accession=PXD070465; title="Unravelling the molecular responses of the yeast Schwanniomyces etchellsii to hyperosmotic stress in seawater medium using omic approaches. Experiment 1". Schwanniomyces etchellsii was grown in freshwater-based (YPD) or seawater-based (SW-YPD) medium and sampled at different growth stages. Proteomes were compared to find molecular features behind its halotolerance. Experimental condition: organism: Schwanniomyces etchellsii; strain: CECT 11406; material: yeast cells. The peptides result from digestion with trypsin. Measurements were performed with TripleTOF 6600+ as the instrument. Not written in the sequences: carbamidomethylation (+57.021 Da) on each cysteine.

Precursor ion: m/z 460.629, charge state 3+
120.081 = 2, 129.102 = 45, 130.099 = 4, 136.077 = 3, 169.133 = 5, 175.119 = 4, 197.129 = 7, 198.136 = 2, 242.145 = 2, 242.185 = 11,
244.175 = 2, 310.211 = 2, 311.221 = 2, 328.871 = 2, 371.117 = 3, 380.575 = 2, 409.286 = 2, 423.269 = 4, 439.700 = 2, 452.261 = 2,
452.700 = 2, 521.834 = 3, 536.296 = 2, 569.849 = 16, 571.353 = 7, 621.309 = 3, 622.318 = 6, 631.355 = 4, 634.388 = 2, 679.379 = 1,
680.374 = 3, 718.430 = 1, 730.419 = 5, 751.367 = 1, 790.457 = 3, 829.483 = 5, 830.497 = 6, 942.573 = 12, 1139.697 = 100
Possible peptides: {"IKPVLVVNKVDR": 0.99}
Modifications: none; Elemental formula: C63H114N18O16; Theoretical neutral mass: 1378.8660 Da; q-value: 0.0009; Observed mass: 1378.865 Da
Peak labels: y1 (175.119), b2 (242.185), y10^2 (569.849), y5 (631.355), y6 (730.419), y7 (829.483), y8 (942.573)